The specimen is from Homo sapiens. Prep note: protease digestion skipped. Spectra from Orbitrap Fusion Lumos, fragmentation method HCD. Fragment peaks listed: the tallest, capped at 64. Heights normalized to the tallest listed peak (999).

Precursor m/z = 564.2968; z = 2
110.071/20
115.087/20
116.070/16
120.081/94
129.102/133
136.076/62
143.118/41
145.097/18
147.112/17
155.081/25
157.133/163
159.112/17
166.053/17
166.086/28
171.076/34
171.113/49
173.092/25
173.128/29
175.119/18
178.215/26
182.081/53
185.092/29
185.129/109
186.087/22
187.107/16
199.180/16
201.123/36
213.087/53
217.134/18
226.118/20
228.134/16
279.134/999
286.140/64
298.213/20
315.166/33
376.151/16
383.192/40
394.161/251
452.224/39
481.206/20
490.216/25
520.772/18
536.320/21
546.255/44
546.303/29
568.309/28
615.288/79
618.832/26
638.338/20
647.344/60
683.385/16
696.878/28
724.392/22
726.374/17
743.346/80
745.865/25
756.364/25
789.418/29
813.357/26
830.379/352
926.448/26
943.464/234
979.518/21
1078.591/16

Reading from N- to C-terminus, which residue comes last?
That is arginine (R).

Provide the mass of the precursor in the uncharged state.
Neutral mass = 2 × (m/z − 1.00728) = 1126.579 Da.

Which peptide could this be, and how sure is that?
AIISQYYNR
P(correct): 99%

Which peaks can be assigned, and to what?
830.379 y6
943.464 y7
157.133 a2
185.129 b2
743.346 y5
615.288 y4
136.076 imm. Y
452.224 y3
813.357 y6-NH3
298.213 b3
175.119 y1